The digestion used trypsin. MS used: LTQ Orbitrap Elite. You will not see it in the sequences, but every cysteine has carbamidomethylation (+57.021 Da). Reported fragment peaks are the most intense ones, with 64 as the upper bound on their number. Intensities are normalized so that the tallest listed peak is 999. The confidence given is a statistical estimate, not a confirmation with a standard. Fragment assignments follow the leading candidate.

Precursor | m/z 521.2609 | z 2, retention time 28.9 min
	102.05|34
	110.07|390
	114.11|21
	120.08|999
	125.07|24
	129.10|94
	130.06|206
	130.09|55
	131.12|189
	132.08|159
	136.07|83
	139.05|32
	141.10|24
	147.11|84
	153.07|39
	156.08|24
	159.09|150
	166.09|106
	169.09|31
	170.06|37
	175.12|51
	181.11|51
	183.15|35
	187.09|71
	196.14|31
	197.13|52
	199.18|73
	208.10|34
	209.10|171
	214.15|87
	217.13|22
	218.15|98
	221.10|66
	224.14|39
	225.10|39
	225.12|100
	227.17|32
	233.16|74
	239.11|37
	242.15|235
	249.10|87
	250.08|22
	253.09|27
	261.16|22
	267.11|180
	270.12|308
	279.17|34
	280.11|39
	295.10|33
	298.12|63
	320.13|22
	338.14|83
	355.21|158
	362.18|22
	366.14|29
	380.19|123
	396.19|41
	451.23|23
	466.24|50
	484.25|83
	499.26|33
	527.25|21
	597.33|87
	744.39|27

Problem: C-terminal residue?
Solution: Lysine (K).

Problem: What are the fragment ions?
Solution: 102.05 (imm(E)), 110.07 (imm(H)), 120.08 (imm(F)), 129.10 (y1-H2O), 130.09 (y1-NH3), 147.11 (y1), 159.09 (imm(W)), 181.11 (int(HA-CO)), 209.10 (int(HA)), 218.15 (y2), 239.11 (int(EH-CO)), 249.10 (int(EH-H2O)), 267.11 (int(EH)), 270.12 (a2), 280.11 (b2-H2O), 298.12 (b2), 320.13 (int(EHA-H2O)), 338.14 (int(EHA)), 355.21 (y3), 380.19 (int(LEH)), 451.23 (int(LEHA)), 466.24 (y4-H2O), 484.25 (y4), 527.25 (int(FLEH)), 597.33 (y5)

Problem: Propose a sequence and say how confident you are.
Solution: [-17.0265]-QWFLEHAK (0.99)

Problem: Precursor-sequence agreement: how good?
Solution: Compared with the calculated m/z (521.2613), the error amounts to -0.7 ppm.